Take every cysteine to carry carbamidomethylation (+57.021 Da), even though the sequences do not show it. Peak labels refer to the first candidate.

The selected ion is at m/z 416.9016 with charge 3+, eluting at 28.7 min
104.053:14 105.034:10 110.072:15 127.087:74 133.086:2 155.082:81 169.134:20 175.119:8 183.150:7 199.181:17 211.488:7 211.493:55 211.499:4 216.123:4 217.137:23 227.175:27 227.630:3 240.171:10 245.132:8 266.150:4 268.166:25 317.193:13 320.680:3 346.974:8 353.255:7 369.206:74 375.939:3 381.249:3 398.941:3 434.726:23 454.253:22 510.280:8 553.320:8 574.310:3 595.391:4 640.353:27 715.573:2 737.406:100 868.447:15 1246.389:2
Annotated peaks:
Imm-M: 104.05
Imm-H: 110.07
a2: 127.09
b2: 155.08
y1: 175.12
int(LL-CO): 199.18
int(LM-CO): 217.14
int(LL): 227.18
y4²⁺: 227.63
a3: 240.17
int(LM): 245.13
b3: 268.17
y3: 317.19
y6²⁺: 320.68
a4: 353.26
y7²⁺: 369.21
b4: 381.25
y8²⁺: 434.73
y4: 454.25
y5: 553.32
y6: 640.35
y7: 737.41
y8: 868.45
Proposed peptide: GPLLMPSVHAAR (0.99)
Mods: none | Calculated monoisotopic mass: 1247.6809 Da | Bond coverage: 9 of 11 | Protein: Transcription cofactor vestigial-like protein 3 (VGLL3, A8MV65) | Position in protein: 260-271 | Taxon: Homo sapiens | Order not shown by the fragments: G1-P2

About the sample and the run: Biological source: Homo sapiens. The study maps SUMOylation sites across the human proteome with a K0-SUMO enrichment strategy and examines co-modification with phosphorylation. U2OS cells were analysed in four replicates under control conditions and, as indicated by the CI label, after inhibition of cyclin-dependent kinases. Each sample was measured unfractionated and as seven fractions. The data were collected using HCD fragmentation.